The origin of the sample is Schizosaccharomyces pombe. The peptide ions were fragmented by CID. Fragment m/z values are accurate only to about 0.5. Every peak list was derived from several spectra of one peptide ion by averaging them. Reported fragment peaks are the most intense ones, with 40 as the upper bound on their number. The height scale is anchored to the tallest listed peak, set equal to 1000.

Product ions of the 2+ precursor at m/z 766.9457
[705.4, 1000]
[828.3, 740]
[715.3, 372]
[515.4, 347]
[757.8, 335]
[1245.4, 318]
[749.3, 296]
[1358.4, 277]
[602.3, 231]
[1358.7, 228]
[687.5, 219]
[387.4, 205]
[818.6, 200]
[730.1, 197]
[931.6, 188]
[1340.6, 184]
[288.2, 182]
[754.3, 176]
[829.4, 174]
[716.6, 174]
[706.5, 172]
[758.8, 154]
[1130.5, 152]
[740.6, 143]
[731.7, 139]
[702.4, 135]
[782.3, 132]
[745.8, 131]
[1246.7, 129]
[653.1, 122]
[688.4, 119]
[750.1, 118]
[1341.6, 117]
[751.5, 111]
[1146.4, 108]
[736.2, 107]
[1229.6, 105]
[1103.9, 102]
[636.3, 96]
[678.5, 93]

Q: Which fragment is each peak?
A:
288.2: y2 +LR
705.4: y5 +FRN
818.6: y6 +L
931.6: y7 +L
515.4: b4
602.3: b5 +S
715.3: b6 +L
828.3: b7 +L
1245.4: b10 +FRN
1358.7: b11 +L
1340.6: b11-18
687.5: y5-18 or a6
757.8: prec-18(2+)
706.5: y5 13C
829.4: b7 13C
1341.6: b11-18 13C

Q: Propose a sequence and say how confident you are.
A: MLNRSLLFRNLR 99%

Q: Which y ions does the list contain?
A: y2, y5, y6 and y7.

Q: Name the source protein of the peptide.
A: Mitochondrial import inner membrane translocase subunit tim50 (tim50, O13636), residues 1 to 12.